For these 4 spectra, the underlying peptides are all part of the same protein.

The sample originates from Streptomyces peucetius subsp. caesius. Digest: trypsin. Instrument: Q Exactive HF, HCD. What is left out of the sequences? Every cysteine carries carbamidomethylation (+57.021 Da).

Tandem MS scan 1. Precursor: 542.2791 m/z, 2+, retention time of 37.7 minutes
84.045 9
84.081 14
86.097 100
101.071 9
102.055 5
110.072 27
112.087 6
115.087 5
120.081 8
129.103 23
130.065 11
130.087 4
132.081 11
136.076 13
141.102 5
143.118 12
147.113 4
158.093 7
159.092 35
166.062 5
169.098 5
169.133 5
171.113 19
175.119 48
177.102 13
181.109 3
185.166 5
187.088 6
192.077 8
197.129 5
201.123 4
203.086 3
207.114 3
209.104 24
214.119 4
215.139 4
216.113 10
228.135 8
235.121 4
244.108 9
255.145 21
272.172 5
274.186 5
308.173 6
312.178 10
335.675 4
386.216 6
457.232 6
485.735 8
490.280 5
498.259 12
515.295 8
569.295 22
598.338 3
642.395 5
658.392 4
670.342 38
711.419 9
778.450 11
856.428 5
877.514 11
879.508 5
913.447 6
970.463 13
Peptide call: IGGWTAWHR
How sure: 99%
Not ruled out: nothing close
Peak assignments:
86.10  immonium L/I
110.07  immonium H
112.09  immonium R-17
143.12  a2
158.09  y1-17
159.09  immonium W
171.11  b2
175.12  y1
216.11  int GW-28
228.14  b3
244.11  int GW
312.18  y2
335.68  y5^2
485.74  y8^2
498.26  y3
569.30  y4
670.34  y5
856.43  y6
913.45  y7
970.46  y8

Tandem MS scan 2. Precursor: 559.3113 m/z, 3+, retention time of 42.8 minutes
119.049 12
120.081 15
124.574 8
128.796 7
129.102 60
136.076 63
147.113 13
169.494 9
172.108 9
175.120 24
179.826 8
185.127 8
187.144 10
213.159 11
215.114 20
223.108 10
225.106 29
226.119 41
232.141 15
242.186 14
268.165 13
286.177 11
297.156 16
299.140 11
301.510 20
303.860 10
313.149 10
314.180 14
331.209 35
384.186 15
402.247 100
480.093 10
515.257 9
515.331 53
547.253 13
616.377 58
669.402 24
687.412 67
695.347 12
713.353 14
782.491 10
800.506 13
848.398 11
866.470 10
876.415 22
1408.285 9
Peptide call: SNKPQASYLATLAVGR
How sure: 99%
Not ruled out: nothing close
Peak assignments:
136.08  immonium Y
175.12  y1
185.13  int LA
215.11  y2-17
226.12  int PQ
232.14  y2
268.17  int LAT-18
286.18  int LAT
297.16  int PQA
313.15  b3-17
314.18  y3-17
331.21  y3
384.19  int PQAS
402.25  y4
515.33  y5
547.25  int PQASY
616.38  y6
669.40  y7-18
687.41  y7
695.35  b7-18
713.35  b7
782.49  y8-18
800.51  y8
876.42  b8

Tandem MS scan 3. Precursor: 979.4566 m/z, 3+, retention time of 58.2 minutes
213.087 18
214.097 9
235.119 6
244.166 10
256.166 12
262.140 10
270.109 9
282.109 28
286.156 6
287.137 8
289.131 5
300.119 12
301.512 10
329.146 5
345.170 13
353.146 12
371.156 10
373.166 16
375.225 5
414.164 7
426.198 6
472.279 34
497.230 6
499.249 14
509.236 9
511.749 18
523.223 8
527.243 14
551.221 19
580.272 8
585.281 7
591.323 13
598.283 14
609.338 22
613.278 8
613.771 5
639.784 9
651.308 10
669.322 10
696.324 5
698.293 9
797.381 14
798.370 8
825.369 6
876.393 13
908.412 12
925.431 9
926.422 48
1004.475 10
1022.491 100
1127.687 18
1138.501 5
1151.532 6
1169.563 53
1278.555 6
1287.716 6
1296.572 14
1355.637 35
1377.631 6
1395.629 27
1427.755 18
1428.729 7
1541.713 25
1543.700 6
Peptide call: TPDGGVAAQEPDSAVWWFPSNDHPLDK
How sure: 98%
Not ruled out: nothing close
Peak assignments:
213.09  int PD
235.12  int HP
262.14  y2
270.11  int PDG
282.11  int PDS-18
286.16  int VW
300.12  int PDS
329.15  int AQE
345.17  int WW-28
353.15  b4-18
371.16  b4
373.17  int WW
375.23  y3
414.16  int PSND
426.20  int AQEP
472.28  y4
499.25  a6
509.24  b6-18
511.75  y9^2
527.24  b6
551.22  int PSNDH
580.27  b7-18
585.28  y10^2
591.32  y5-18
598.28  b7
609.34  y5
651.31  b8-18
669.32  b8
797.38  b9
908.41  b10-18
925.43  y8
926.42  b10
1004.48  y9-18
1022.49  y9
1138.50  b12
1169.56  y10
1278.56  b14-18
1296.57  b14
1355.64  y11
1377.63  b15-18
1395.63  b15
1541.71  y12

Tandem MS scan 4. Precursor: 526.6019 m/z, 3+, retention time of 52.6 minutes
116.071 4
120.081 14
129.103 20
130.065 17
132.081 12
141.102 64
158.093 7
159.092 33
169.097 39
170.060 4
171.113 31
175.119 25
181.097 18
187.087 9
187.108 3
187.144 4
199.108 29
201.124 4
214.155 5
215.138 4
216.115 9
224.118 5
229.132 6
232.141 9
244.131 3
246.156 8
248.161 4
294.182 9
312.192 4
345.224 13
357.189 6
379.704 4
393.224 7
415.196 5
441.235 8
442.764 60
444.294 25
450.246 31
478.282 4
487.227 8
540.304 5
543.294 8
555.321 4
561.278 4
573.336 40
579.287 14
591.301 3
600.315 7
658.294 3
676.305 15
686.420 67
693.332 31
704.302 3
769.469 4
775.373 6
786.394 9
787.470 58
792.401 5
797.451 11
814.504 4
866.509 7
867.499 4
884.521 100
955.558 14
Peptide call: GWKDIWVNEGFAR
How sure: 99%
Not ruled out: nothing close
Peak assignments:
120.08  immonium F
158.09  y1-17
159.09  immonium W
175.12  y1
216.12  a2
229.13  y2-17
246.16  y2
393.22  y3
415.20  int DIW
450.25  y4
487.23  b4
543.29  int WKDI
561.28  y5-18
579.29  y5
600.32  b5
676.31  y6-17
693.33  y6
775.37  y7-17
786.39  b6
792.40  y7

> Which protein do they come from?
Aminopeptidase N (OGH68_32705, A0ABY6IFI5).

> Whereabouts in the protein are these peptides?
IGGWTAWHR (138-146), TPDGGVAAQEPDSAVWWFPSNDHPLDK (147-173), SNKPQASYLATLAVGR (210-225), GWKDIWVNEGFAR (332-344).

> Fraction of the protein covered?
covered=65; length=506 residues; coverage=13%